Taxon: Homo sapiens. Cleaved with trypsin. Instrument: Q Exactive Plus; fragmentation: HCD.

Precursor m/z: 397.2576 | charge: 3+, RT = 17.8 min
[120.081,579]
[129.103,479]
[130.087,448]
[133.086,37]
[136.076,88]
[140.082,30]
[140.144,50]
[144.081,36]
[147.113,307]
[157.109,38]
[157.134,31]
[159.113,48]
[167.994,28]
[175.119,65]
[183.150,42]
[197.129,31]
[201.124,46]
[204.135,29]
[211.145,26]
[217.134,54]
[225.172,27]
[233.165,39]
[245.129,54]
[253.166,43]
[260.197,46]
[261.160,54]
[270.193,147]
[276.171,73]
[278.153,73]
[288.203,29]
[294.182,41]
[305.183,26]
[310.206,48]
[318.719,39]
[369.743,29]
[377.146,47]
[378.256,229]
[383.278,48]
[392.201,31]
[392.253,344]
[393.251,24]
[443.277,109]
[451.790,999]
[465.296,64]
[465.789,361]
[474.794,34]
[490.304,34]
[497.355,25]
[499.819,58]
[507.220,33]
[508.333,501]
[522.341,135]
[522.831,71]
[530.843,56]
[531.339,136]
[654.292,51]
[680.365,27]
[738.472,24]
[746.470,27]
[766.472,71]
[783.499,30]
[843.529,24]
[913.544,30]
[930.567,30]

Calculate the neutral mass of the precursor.
By the relation M = (m/z − 1.00728) × 3, M is 1188.751 Da.

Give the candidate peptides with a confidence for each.
- RIIRPFFLK [very strong, 99%]

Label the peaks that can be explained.
ion	m/z
y1	147.113
y2	260.197
y3++	204.135
b2	270.193
b3	383.278
b5++	318.719
b6	783.499
b6++	392.253
b7	930.567
b7++	465.789
y1-H2O	129.103
y1-NH3	130.087
b2-NH3	253.166
b5-NH3++	310.206
b6-NH3	766.472
b7-NH3	913.544
F immonium	120.081

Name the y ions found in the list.
y1, y2 and y3.

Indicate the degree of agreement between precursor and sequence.
theoretical_mz=397.2571; error=+1.2 ppm.